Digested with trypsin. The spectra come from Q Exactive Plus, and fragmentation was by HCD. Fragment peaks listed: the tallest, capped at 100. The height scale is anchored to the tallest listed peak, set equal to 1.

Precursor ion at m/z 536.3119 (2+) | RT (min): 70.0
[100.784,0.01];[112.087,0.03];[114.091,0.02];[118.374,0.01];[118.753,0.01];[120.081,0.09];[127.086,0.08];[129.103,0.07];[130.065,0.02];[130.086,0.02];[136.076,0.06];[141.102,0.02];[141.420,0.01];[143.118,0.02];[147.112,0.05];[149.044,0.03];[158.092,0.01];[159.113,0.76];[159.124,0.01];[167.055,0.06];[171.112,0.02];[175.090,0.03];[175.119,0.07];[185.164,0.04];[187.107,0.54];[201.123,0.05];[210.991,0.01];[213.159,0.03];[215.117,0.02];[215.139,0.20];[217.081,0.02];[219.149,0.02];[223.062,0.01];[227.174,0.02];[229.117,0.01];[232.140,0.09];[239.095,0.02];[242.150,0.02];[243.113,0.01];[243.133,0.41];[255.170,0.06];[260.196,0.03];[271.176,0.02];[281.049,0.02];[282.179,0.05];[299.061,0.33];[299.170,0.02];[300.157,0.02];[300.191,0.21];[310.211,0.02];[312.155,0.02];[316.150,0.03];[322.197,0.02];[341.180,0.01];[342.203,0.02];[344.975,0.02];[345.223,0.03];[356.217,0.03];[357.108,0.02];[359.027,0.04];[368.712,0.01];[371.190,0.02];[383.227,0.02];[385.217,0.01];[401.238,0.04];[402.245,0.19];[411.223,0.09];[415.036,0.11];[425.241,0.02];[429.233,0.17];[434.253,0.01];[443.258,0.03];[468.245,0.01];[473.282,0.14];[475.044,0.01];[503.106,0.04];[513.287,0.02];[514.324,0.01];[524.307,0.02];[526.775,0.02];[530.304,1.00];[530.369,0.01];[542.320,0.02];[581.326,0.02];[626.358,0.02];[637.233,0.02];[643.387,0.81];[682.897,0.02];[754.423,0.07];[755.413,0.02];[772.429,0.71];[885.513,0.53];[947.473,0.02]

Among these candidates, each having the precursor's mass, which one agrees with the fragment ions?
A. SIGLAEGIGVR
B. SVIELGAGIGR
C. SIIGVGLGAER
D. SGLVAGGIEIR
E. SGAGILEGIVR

B: SVIELGAGIGR.

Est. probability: 0.99
Matched peaks: Imm-R-NH3 at 112.09 | LG-CO internal at 143.12 | y1-NH3 at 158.09 | a2 at 159.11 | LG internal at 171.11 | y1 at 175.12 | VI-CO internal at 185.16 | b2 at 187.11 | VI internal at 213.16 | IE-CO internal at 215.14 | y2 at 232.14 | LGA internal at 242.15 | IE internal at 243.13 | b3-H2O at 282.18 | LGAG internal at 299.17 | ELG internal at 300.16 | b3 at 300.19 | y7²⁺ at 322.20 | VIE internal at 342.20 | y3 at 345.22 | IEL internal at 356.22 | ELGA internal at 371.19 | y4-NH3 at 385.22 | a4 at 401.24 | y4 at 402.25 | b4-H2O at 411.22 | b4 at 429.23 | y9-H2O²⁺ at 434.25 | y9²⁺ at 443.26 | y5 at 473.28 | a5 at 514.32 | b5-H2O at 524.31 | y6 at 530.30 | b5 at 542.32 | b6-H2O at 581.33 | y7-NH3 at 626.36 | y7 at 643.39 | y8-H2O at 754.42 | y8 at 772.43 | y9 at 885.51